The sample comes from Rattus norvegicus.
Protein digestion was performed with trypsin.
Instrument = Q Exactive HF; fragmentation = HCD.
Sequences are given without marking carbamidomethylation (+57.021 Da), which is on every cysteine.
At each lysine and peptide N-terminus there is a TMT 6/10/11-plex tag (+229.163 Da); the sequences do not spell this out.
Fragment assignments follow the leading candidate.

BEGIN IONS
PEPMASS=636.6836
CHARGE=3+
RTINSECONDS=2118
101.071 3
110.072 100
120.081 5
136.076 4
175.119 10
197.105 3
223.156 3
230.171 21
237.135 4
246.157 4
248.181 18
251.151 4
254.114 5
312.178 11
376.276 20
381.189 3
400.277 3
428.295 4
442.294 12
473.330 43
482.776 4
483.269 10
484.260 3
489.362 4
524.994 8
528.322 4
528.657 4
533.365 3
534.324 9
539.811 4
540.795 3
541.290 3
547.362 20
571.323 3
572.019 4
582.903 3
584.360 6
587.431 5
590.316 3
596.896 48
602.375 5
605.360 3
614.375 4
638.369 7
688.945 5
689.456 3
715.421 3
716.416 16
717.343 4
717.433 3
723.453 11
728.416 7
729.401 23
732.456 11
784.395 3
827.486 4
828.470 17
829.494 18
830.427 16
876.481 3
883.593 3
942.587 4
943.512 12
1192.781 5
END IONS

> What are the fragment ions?
y1 +R (175.119) | y2 +H (312.178) | y5 +QYN (717.343) | y6 +L (830.427) | y7 +L (943.512) | y8^2 +H (540.795) | y9^2 +V (590.316) | b2 +VA (400.277) | b4 +VN[Deamidated] (614.375) | b5 +D (729.401) | b6 +V (828.470) | b7^2 +H (483.269) | b8^2 +L (539.811) | imm. Q (101.071) | imm. H (110.072) | imm. Y (136.076) | intact tag (230.171)

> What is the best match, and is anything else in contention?
VAVN[Deamidated]DVHLLQYNHR, probability 0.95

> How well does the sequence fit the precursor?
The mass error is +3.8 ppm, as the calculated m/z is 636.6812.